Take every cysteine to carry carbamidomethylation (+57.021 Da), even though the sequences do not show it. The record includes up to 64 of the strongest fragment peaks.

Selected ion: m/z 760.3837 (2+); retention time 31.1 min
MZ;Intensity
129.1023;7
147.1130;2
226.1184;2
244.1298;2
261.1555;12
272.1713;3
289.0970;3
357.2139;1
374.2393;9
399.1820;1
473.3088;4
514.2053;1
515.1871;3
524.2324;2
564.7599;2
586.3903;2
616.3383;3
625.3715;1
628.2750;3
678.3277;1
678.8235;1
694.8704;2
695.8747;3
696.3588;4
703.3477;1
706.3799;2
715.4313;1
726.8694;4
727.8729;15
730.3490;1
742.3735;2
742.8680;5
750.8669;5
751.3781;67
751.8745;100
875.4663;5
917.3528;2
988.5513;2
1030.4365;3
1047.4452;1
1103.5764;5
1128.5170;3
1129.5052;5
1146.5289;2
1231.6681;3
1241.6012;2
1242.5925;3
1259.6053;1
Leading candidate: QCKDICELVINK, near certain, 99%
Mods: only the fixed ones | Precursor mass error: -0.4 ppm | Neutral mass: 1518.753 Da | Order not fixed by the main ion series: none
Peak annotations:
- 129.1023: y1-H2O
- 147.1130: y1
- 244.1298: y2-NH3
- 261.1555: y2
- 289.0970: b2
- 357.2139: y3-NH3
- 374.2393: y3
- 399.1820: b3-H2O
- 473.3088: y4
- 514.2053: b4-H2O
- 515.1871: b4-NH3
- 524.2324: b8^2
- 564.7599: b9-H2O^2
- 586.3903: y5
- 616.3383: y10^2
- 628.2750: b5-NH3
- 678.3277: b11-H2O^2
- 678.8235: b11-NH3^2
- 696.3588: y11^2
- 715.4313: y6
- 751.3781: precursor-H2O^2
- 751.8745: precursor-NH3^2
- 875.4663: y7
- 917.3528: b7-NH3
- 988.5513: y8
- 1030.4365: b8-NH3
- 1103.5764: y9
- 1128.5170: b9-H2O
- 1129.5052: b9-NH3
- 1146.5289: b9
- 1231.6681: y10
- 1241.6012: b10-H2O
- 1242.5925: b10-NH3
- 1259.6053: b10

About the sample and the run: Conditions of this sample: run type: standard. Tandem mass spectra were obtained by HCD. Sample: chemically synthesised peptides.